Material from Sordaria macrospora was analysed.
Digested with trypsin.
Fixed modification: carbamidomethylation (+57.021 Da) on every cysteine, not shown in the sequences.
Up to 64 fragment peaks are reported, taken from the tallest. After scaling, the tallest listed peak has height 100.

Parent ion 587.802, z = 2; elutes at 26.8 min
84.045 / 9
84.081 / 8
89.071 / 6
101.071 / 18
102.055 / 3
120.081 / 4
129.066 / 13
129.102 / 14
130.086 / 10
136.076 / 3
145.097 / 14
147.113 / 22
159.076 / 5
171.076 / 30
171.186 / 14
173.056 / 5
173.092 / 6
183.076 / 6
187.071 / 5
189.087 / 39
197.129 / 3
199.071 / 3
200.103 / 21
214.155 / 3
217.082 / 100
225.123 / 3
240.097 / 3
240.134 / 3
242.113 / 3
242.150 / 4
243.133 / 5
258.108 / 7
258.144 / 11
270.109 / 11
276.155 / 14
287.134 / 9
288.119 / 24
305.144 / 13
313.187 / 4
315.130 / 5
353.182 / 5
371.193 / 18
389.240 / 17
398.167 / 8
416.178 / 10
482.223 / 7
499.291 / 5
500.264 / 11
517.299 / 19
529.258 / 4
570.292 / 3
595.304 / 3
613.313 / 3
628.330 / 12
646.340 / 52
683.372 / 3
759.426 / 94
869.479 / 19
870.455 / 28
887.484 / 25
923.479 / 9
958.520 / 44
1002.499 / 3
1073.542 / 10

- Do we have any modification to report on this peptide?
  The answer is no.

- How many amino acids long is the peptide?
  The peptide is 10 residues long.

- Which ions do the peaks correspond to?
  84.045: imm. E-H2O, 84.081: imm. K-NH3, 101.071: imm. Q, 102.055: imm. E, 129.102: y1-H2O, 130.086: y1-NH3, 147.113: y1, 159.076: internal-DA-CO, 187.071: internal-DA, 189.087: a2, 199.071: b2-H2O, 200.103: internal-AQ, 214.155: internal-QL-CO, 217.082: b2, 225.123: internal-LE-H2O, 240.097: internal-EQ-H2O, 242.150: internal-QL, 243.133: internal-LE, 258.108: internal-EQ, 258.144: y2-H2O, 270.109: b3-H2O, 276.155: y2, 288.119: b3, 313.187: internal-AQL, 315.130: internal-DAQ, 353.182: internal-QLE-H2O, 371.193: internal-QLE, 389.240: y3, 398.167: b4-H2O, 416.178: b4, 499.291: y4-H2O, 517.299: y4, 529.258: b5, 628.330: y5-H2O, 646.340: y5, 759.426: y6, 869.479: y7-H2O, 870.455: y7-NH3, 887.484: y7, 958.520: y8, 1073.542: y9

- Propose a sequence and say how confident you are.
  TDAQLEQLEK
Confidence: firm

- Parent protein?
  Charged multivesicular body protein 6 (SMACR_06724, A0A8S8ZNG8), residues 72 to 81.